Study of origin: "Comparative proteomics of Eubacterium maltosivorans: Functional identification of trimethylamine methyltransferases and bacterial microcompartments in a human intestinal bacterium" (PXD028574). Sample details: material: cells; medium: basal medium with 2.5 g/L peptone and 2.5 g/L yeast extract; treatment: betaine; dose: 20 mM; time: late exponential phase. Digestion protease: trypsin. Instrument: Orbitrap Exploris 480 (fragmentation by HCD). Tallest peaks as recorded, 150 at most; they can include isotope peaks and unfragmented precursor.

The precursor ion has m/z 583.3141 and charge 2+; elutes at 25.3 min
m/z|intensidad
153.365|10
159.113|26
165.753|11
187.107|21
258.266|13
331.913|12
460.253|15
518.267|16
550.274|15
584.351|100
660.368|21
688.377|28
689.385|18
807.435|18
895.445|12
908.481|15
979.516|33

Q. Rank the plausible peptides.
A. {"SVATFSLAVDR": "99%"}

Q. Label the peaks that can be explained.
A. 159.11 a2, 187.11 b2, 460.25 y4, 660.37 y6, 688.38 b7-H2O, 689.39 b7-H2O+i, 807.44 y7, 908.48 y8, 979.52 y9

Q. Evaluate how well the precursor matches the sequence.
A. Theory gives m/z 583.3142; the error is then -0.2 ppm.

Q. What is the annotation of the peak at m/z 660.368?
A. Ion: y6. m/z: 660.368. Corresponds to the last 6 residues (SLAVDR), charge 1+.

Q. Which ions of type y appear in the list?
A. y4, y6, y7, y8 and y9.

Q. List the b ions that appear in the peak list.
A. b2.